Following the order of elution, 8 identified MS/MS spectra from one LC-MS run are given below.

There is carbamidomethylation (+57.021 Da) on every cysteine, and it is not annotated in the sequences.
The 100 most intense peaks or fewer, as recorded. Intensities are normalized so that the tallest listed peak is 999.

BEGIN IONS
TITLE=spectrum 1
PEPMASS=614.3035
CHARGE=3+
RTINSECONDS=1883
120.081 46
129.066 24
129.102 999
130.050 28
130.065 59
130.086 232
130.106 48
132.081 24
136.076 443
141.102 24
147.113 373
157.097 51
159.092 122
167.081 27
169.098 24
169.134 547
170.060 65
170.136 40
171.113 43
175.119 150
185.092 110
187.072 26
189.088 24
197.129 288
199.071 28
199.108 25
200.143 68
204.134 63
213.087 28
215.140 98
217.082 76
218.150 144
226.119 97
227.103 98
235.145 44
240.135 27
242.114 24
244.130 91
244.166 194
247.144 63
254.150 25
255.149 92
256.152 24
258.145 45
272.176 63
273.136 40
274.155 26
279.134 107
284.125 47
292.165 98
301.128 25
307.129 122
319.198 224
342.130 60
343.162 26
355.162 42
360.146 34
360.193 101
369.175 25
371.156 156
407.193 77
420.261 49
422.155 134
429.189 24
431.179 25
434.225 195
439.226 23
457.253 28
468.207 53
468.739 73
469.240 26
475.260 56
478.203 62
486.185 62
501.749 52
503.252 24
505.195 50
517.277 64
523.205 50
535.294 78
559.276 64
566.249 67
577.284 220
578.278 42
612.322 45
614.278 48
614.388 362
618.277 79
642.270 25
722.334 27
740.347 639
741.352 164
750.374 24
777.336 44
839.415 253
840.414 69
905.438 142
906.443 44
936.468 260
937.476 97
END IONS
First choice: KYKDPSGEPVYE(me)DTAK (90%)
Elemental formula: C82H125N19O29
Monoisotopic mass: 1839.8891 Da
Error: -0.2 ppm
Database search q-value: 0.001
From protein: Cytoplasmic filament protein A (cfpA, Q73PF7)
Taxon: Treponema denticola
Peak labels: 129.102 y1-H2O, 130.086 y1-NH3, 136.076 immonium Y, 147.113 y1, 218.150 y2, 242.114 internal PSG, 274.155 b2-H2O, 284.125 internal GEP, 292.165 b2, 319.198 y3, 360.193 b6^2+, 371.156 internal PSGE, 407.193 internal YKD, 420.261 b3, 422.155 internal YE(me)D, 431.179 internal E(me)DTA, 434.225 y4, 468.207 internal PSGEP, 468.739 y8^2+, 469.240 y8^2+ M+1, 501.749 b9^2+, 503.252 internal PVYE(me), 517.277 b4-H2O, 523.205 internal YE(me)DT, 535.294 b4, 559.276 y5-H2O, 577.284 y5, 618.277 internal PVYE(me)D, 722.334 y6-H2O, 740.347 y6, 741.352 y6 M+1, 839.415 y7, 840.414 y7 M+1, 905.438 b8, 906.443 b8 M+1, 936.468 y8, 937.476 y8 M+1

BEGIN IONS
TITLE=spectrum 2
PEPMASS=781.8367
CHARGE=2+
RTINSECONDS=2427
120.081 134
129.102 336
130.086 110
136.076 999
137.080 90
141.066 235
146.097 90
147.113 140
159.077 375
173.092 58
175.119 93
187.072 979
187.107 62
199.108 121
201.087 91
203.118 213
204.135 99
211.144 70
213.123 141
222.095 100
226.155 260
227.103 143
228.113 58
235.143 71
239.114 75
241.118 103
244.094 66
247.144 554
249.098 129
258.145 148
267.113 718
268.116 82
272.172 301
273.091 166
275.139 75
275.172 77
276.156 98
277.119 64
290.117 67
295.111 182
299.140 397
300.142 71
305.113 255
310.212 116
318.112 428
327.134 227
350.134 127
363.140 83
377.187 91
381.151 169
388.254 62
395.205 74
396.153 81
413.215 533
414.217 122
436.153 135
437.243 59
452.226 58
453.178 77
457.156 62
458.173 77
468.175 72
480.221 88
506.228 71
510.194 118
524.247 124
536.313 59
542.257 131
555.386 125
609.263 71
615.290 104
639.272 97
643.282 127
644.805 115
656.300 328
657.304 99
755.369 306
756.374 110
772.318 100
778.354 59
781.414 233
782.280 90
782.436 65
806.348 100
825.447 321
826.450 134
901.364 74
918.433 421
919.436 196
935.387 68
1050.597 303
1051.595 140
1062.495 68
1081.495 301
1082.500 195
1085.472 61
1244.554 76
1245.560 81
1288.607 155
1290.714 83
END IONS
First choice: GEMYYYVNEHEK as its M+1 isotope (99%)
Elemental formula: C70H96N16O23S
Monoisotopic mass: 1560.6555 Da
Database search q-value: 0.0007
From protein: TPR domain protein (TDE_0430, Q73QL3)
Taxon: Treponema denticola
Peak labels: 129.102 y1-H2O, 130.086 y1-NH3, 136.076 immonium Y, 137.080 immonium Y M+1, 147.113 y1, 159.077 a2, 187.072 b2, 258.145 y2-H2O, 276.156 y2, 290.117 a3, 318.112 b3, 363.140 internal NEH-H2O, 381.151 internal NEH, 395.205 y3-H2O, 396.153 internal EHE, 413.215 y3, 414.217 y3 M+1, 458.173 internal MYY, 480.221 internal VNEH, 506.228 internal YVNE, 510.194 internal NEHE, 524.247 y4-H2O, 542.257 y4, 639.272 y5-NH3, 656.300 y5, 657.304 y5 M+1, 755.369 y6, 756.374 y6 M+1, 918.433 y7, 919.436 y7 M+1, 1081.495 y8, 1082.500 y8 M+1, 1244.554 y9, 1245.560 y9 M+1

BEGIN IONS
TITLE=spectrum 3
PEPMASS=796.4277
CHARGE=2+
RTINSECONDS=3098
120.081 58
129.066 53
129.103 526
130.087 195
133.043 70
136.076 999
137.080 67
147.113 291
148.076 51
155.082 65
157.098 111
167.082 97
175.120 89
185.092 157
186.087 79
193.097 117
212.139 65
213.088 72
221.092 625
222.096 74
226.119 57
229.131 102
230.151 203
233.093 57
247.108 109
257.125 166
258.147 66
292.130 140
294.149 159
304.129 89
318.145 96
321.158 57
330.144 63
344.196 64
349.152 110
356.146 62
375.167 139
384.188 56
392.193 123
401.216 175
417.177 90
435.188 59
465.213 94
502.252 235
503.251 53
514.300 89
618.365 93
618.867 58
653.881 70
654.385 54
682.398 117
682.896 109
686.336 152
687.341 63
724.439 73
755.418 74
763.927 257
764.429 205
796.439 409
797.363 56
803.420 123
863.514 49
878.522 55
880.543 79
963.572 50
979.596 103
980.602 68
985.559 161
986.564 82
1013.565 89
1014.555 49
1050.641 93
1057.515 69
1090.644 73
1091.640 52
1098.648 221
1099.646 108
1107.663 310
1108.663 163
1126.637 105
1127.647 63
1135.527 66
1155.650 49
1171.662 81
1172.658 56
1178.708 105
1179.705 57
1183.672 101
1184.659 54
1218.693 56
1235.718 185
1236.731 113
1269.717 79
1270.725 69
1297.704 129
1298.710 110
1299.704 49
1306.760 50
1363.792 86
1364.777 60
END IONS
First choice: YGAGAGAVRPIIGNM(ox)K as its M+1 isotope (99%)
Elemental formula: C69H115N21O20S
Monoisotopic mass: 1589.8348 Da
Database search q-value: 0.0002
From protein: 8-amino-7-oxononanoate synthase (TDE_2194, Q73KM3)
Taxon: Treponema denticola
Peak labels: 129.103 y1-H2O, 130.087 y1-NH3, 136.076 immonium Y, 137.080 immonium Y M+1, 147.113 y1, 186.087 internal GAG, 193.097 a2, 221.092 b2, 222.096 b2 M+1, 230.151 y2-CH4SO, 257.125 internal GAGA, 292.130 b3, 294.149 y2, 321.158 a4, 344.196 y3-CH4SO, 349.152 b4, 401.216 y4-CH4SO, 465.213 y4, 514.300 y5-CH4SO, 724.439 y7-CH4SO, 763.927 precursor-CH4SO^2+, 764.429 precursor-CH4SO^2+ M+1, 803.420 b9, 880.543 y8-CH4SO, 985.559 a11, 986.564 a11 M+1, 1013.565 b11, 1050.641 y10-CH4SO, 1098.648 a12, 1099.646 a12 M+1, 1107.663 y11-CH4SO, 1108.663 y11-CH4SO M+1, 1126.637 b12, 1127.647 b12 M+1, 1171.662 y11, 1172.658 y11 M+1, 1178.708 y12-CH4SO, 1179.705 y12-CH4SO M+1, 1183.672 b13, 1235.718 y13-CH4SO, 1236.731 y13-CH4SO M+1, 1269.717 a14, 1270.725 a14 M+1, 1297.704 b14, 1298.710 b14 M+1, 1299.704 b14 M+2, 1306.760 y14-CH4SO, 1363.792 y15-CH4SO

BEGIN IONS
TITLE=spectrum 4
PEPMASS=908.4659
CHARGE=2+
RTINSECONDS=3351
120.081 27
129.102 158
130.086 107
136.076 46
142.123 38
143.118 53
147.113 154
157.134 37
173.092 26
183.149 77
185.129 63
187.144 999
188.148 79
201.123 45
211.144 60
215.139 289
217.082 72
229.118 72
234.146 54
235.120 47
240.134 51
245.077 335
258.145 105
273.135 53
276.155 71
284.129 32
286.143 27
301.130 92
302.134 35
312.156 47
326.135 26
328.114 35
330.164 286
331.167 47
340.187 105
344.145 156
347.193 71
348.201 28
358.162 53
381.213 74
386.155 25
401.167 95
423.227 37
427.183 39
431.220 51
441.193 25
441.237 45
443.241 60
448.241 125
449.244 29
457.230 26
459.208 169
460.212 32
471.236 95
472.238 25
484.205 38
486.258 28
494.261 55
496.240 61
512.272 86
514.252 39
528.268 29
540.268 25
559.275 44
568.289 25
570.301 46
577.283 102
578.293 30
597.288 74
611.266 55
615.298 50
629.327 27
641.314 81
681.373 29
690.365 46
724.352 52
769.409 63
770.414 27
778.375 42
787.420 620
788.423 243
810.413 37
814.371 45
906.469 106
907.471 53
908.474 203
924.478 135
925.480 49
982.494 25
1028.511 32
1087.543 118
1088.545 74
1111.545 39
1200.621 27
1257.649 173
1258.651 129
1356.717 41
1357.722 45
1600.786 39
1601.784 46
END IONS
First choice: TIDEVGIYHPIETAEK as its M+1 isotope (99%)
Elemental formula: C81H127N19O28
Monoisotopic mass: 1813.9098 Da
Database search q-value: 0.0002
From protein: Small ribosomal subunit protein bS16 (rpsP, P62239)
Taxon: Treponema denticola
Peak labels: 129.102 y1-H2O, 130.086 y1-NH3, 136.076 immonium Y, 147.113 y1, 173.092 internal TA, 183.149 internal PI-CO, 187.144 a2, 188.148 a2 M+1, 201.123 internal ID-CO, 211.144 internal PI, 215.139 b2, 217.082 internal DE-CO, 229.118 internal ID, 235.120 internal HP, 245.077 internal DE, 258.145 y2-H2O, 273.135 internal YH-CO, 276.155 y2, 301.130 internal YH, 302.134 internal ETA, 312.156 b3-H2O, 326.135 internal DEV-H2O, 330.164 b3, 331.167 b3 M+1, 340.187 internal PIE, 344.145 internal DEV, 347.193 y3, 348.201 internal HPI, 358.162 internal IDE, 401.167 internal DEVG, 441.237 internal PIET, 448.241 y4, 449.244 y4 M+1, 457.230 internal IDEV, 459.208 b4, 460.212 b4 M+1, 471.236 internal GIYH, 472.238 internal GIYH M+1, 512.272 internal PIETA, 540.268 b5-H2O, 559.275 y5-H2O, 577.283 y5, 597.288 b6-H2O, 615.298 b6, 629.327 y11^2+, 641.314 internal PIETAE, 690.365 y6, 769.409 y7-H2O, 770.414 y7-H2O M+1, 787.420 y7, 788.423 y7 M+1, 906.469 y8-H2O, 907.471 y8-H2O M+1, 924.478 y8, 925.480 y8 M+1, 1028.511 b9, 1087.543 y9, 1088.545 y9 M+1, 1200.621 y10, 1257.649 y11, 1258.651 y11 M+1, 1356.717 y12, 1357.722 y12 M+1, 1600.786 y14, 1601.784 y14 M+1

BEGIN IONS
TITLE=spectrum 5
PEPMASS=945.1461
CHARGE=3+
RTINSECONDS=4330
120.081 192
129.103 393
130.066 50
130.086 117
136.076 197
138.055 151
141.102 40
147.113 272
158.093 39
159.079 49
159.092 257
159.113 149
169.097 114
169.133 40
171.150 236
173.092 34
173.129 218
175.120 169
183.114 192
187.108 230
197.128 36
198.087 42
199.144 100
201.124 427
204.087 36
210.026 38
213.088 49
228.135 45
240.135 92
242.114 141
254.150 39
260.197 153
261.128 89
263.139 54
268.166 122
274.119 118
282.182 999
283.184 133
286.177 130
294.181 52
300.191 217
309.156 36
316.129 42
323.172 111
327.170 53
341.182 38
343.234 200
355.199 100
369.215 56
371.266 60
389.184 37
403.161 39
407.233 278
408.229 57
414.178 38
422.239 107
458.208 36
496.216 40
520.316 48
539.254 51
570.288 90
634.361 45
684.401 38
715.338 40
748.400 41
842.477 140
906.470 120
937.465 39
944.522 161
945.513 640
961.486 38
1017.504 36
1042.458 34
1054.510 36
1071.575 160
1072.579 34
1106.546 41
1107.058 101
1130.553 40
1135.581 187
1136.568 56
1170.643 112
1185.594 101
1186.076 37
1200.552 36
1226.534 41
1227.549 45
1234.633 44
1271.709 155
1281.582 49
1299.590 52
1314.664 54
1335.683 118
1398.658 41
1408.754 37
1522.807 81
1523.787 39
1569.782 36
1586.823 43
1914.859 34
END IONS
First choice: LSVVSASWETSVNHTVTQGTNNIM(ox)LK as its M+1 isotope (98%)
Elemental formula: C121H198N34O42S
Monoisotopic mass: 2831.4124 Da
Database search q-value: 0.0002
From protein: Antigen, putative (TDE_2068, Q73KZ9)
Taxon: Treponema denticola
Peak labels: 129.103 y1-H2O, 130.086 y1-NH3, 147.113 y1, 159.092 immonium W, 173.129 a2, 183.114 b2-H2O, 201.124 b2, 260.197 y2, 268.166 internal SVV-H2O, 282.182 b3-H2O, 283.184 b3-H2O M+1, 286.177 internal SVV, 300.191 b3, 343.234 y3-CH4SO, 403.161 internal SWE, 407.233 y3, 520.316 y4, 634.361 y5, 684.401 y6-CH4SO, 748.400 y6, 842.477 y8-CH4SO, 906.470 y8, 937.465 y17^2+, 1017.504 y9-NH3, 1071.575 y10-CH4SO, 1072.579 y10-CH4SO M+1, 1135.581 y10, 1170.643 y11-CH4SO, 1234.633 y11, 1335.683 y12, 1408.754 y13-CH4SO, 1522.807 y14-CH4SO, 1569.782 y14-NH3

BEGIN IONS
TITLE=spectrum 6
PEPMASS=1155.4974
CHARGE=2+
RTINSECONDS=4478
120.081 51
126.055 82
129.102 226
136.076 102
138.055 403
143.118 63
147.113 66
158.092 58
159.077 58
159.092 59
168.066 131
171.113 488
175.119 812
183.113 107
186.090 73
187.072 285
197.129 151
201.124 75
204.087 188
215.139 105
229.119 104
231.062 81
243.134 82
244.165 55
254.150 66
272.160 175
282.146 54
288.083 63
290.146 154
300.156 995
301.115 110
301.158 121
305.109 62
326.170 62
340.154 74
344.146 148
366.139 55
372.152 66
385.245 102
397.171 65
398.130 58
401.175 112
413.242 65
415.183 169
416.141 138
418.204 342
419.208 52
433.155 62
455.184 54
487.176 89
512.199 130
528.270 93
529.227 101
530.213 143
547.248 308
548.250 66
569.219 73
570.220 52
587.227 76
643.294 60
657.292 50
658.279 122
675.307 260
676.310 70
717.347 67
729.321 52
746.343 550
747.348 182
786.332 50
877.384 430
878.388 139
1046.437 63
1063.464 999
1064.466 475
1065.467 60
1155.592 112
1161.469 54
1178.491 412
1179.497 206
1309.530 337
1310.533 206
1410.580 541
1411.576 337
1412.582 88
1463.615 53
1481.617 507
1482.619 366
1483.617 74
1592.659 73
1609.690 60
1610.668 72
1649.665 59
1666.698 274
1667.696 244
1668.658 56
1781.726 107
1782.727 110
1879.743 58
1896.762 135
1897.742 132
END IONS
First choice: IGEIDDGQATMDWMAQEQDR as its M+1 isotope (99%)
Elemental formula: C94H145N27O37S2
Monoisotopic mass: 2307.9736 Da
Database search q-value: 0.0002
From protein: Elongation factor G 1 (fusA1, Q73R08)
Taxon: Treponema denticola
Peak labels: 143.118 a2, 158.092 y1-NH3, 159.077 internal GE-CO, 159.092 immonium W, 171.113 b2, 175.119 y1, 187.072 internal GE, 201.124 internal ID-CO, 215.139 internal EI-CO, 229.119 internal ID, 231.062 internal DD, 243.134 internal EI, 272.160 a3, 282.146 b3-H2O, 288.083 internal DDG, 290.146 y2, 300.156 b3, 301.115 internal DGQ, 301.158 b3 M+1, 344.146 internal IDD, 372.152 internal DGQA, 385.245 a4, 401.175 y3-NH3, 413.242 b4, 415.183 internal GEID, 416.141 internal DDGQ, 418.204 y3, 419.208 y3 M+1, 433.155 internal MDW, 528.270 b5, 547.248 y4, 548.250 y4 M+1, 643.294 b6, 657.292 y5-H2O, 658.279 y5-NH3, 675.307 y5, 676.310 y5 M+1, 729.321 y6-NH3, 746.343 y6, 747.348 y6 M+1, 877.384 y7, 878.388 y7 M+1, 1046.437 y8-NH3, 1063.464 y8, 1064.466 y8 M+1, 1065.467 y8 M+2, 1161.469 y9-NH3, 1178.491 y9, 1179.497 y9 M+1, 1309.530 y10, 1310.533 y10 M+1, 1410.580 y11, 1411.576 y11 M+1, 1412.582 y11 M+2, 1463.615 y12-H2O, 1481.617 y12, 1482.619 y12 M+1, 1483.617 y12 M+2, 1592.659 y13-NH3, 1609.690 y13, 1649.665 y14-NH3, 1666.698 y14, 1667.696 y14 M+1, 1781.726 y15, 1782.727 y15 M+1, 1896.762 y16

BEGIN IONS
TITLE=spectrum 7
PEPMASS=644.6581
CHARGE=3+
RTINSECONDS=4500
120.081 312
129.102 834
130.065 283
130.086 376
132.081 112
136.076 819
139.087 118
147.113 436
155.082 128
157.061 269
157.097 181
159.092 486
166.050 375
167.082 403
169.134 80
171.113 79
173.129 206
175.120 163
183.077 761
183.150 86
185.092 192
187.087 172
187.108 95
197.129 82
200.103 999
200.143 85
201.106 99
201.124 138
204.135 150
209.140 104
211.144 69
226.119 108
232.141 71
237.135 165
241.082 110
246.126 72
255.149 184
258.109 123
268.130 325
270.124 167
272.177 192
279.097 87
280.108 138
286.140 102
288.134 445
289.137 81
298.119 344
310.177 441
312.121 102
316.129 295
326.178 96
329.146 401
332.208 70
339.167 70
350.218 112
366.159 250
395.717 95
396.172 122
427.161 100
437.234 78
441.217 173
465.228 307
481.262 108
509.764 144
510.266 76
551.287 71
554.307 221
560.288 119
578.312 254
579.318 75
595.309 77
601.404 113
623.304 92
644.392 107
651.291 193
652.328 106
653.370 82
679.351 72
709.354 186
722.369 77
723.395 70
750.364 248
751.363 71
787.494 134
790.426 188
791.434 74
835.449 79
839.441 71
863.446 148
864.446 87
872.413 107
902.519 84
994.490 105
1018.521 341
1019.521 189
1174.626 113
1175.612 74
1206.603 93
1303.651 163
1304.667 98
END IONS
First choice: AQEWLPSTPMHVIMYK as its M+1 isotope (99%)
Elemental formula: C89H135N21O23S2
Monoisotopic mass: 1929.9481 Da
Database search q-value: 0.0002
From protein: Glutamate--tRNA ligase (gltX, Q73R87)
Taxon: Treponema denticola
Peak labels: 129.102 y1-H2O, 130.086 y1-NH3, 136.076 immonium Y, 147.113 y1, 159.092 immonium W, 183.077 b2-NH3, 200.103 b2, 201.106 b2 M+1, 268.130 internal PST-H2O, 286.140 internal PST, 310.177 y2, 312.121 b3-NH3, 329.146 b3, 350.218 internal HVI, 366.159 internal PMH, 395.717 y6^2+, 441.217 y3, 465.228 internal PMHV, 481.262 internal MHVI, 509.764 y8^2+, 510.266 y8^2+ M+1, 551.287 y9-H2O^2+, 554.307 y4, 560.288 y9^2+, 578.312 internal PMHVI, 579.318 internal PMHVI M+1, 651.291 internal PSTPMH, 652.328 y11^2+, 653.370 y5, 709.354 internal PMHVIM, 790.426 y6, 791.434 y6 M+1, 1018.521 y8, 1019.521 y8 M+1, 1206.603 y10, 1303.651 y11

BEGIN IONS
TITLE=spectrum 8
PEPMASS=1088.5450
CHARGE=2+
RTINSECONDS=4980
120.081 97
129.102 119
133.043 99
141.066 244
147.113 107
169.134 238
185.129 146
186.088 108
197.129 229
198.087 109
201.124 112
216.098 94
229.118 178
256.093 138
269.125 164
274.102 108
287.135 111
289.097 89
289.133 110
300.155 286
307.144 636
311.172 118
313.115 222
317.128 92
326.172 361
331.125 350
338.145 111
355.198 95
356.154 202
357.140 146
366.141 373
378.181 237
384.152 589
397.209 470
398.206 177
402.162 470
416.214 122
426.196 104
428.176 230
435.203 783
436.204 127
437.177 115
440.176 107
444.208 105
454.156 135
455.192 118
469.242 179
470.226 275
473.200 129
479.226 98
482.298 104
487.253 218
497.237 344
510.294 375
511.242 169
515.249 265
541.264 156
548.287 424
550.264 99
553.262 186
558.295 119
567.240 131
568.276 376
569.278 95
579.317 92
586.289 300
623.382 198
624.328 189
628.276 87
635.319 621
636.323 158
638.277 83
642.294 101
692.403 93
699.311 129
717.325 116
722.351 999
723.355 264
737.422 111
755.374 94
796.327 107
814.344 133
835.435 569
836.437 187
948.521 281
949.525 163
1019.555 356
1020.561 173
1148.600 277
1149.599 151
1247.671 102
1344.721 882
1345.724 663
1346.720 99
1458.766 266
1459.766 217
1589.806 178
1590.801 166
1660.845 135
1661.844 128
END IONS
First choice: AGGTDLAMNPVEALLSSLGACK as its M+1 isotope (99%)
Elemental formula: C91H155N25O32S2
Monoisotopic mass: 2174.0711 Da
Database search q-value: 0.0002
From protein: OsmC family protein (TDE_1270, Q73N85)
Taxon: Treponema denticola
Peak labels: 129.102 y1-H2O, 133.043 immonium C(cam), 147.113 y1, 169.134 internal PV-CO, 185.129 internal LA, 186.088 b3, 197.129 internal PV, 198.087 internal GGT-H2O, 201.124 internal LS, 216.098 internal GGT, 229.118 internal DL, 256.093 internal GTD-H2O, 269.125 b4-H2O, 274.102 internal GTD, 287.135 b4, 289.097 internal GAC, 289.133 y2-H2O, 300.155 internal DLA, 307.144 y2, 311.172 internal NPV, 317.128 internal AMN, 326.172 internal PVE, 331.125 internal GGTD, 378.181 y3, 384.152 b5-H2O, 397.209 internal PVEA, 402.162 b5, 435.203 y4, 436.204 y4 M+1, 487.253 a6, 497.237 b6-H2O, 510.294 internal PVEAL, 515.249 b6, 548.287 y5, 568.276 b7-H2O, 569.278 b7-H2O M+1, 586.289 b7, 623.382 internal PVEALL, 635.319 y6, 636.323 y6 M+1, 699.311 b8-H2O, 717.325 b8, 722.351 y7, 723.355 y7 M+1, 814.344 b9-NH3, 835.435 y8, 836.437 y8 M+1, 948.521 y9, 949.525 y9 M+1, 1019.555 y10, 1020.561 y10 M+1, 1148.600 y11, 1149.599 y11 M+1, 1247.671 y12, 1344.721 y13, 1345.724 y13 M+1, 1346.720 y13 M+2, 1458.766 y14, 1459.766 y14 M+1, 1589.806 y15, 1590.801 y15 M+1, 1660.845 y16, 1661.844 y16 M+1

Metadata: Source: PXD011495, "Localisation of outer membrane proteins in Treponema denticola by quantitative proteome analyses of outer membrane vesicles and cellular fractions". The sample comes from Treponema denticola ATCC 35405. Sample details: strain: ATCC 35405. The sample was digested using trypsin. The fragmentation method was HCD, and the measurements were made on Q Exactive.